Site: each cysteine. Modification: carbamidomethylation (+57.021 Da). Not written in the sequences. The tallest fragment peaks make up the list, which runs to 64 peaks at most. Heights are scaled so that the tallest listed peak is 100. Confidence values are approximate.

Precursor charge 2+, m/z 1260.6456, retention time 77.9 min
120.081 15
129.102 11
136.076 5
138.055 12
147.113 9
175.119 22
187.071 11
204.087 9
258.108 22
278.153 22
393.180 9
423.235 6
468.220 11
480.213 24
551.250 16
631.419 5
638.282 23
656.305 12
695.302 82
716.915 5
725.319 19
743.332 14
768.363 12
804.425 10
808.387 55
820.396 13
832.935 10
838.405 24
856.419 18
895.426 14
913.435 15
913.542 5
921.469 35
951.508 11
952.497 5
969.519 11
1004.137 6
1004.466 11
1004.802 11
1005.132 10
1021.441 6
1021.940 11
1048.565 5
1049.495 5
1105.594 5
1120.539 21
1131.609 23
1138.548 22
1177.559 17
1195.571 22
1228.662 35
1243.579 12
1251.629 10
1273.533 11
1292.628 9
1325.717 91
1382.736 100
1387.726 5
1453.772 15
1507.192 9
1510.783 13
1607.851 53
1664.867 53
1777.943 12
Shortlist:
1. GEALGGGGGSLGPGAGPPPLLLGSASDMK (high, 99%)
PTMs: none
Monoisotopic mass: 2519.2690 Da
Mass error: +3.0 ppm
Matched intensity: 80%
Bond coverage: 21 of 28
Protein match: Protein FAM43A (FAM43A, Q8N2R8)
Residues: 322-350
Measured neutral mass: 2519.277 Da
Residues whose order the peaks leave open: G1-E2, L4-G9, P19-L20
Ion assignments: 147.113: y1 +K, 278.153: y2 +M, 393.180: y3 +D, 480.213: y4 +S, 551.250: y5 +A, 638.282: y6 +S, 695.302: y7 +G, 808.387: y8 +L, 921.469: y9 +L, 1131.609: y11 +PL, 1228.662: y12 +P, 1325.717: y13 +P, 1382.736: y14 +G, 1453.772: y15 +A, 1510.783: y16 +G, 1607.851: y17 +P, 804.425: y17++, 1664.867: y18 +G, 832.935: y18++, 1777.943: y19 +L, 187.071: b2 +GE, 258.108: b3 +A, 656.305: b9, 743.332: b10 +S, 856.419: b11 +L, 913.435: b12 +G, 1138.548: b15 +PGA, 1195.571: b16 +G, 1292.628: b17 +P, 129.102: y1-H2O, 952.497: y21-H2O++, 725.319: b10-H2O, 838.405: b11-H2O, 895.426: b12-H2O, 1049.495: b14-H2O, 1120.539: b15-H2O, 1177.559: b16-H2O, 1251.629: prec-H2O++, 631.419: int. PPPLLL

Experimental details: Organism: Homo sapiens. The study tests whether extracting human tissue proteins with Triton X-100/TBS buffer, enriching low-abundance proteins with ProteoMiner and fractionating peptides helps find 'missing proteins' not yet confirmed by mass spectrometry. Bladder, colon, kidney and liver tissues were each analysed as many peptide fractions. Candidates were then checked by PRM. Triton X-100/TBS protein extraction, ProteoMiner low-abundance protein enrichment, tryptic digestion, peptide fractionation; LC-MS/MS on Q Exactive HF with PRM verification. Conditions of this sample: material: kidney tissue; method: LC-MS/MS, Q Exactive HF. Protease: trypsin. Fragmentation: HCD.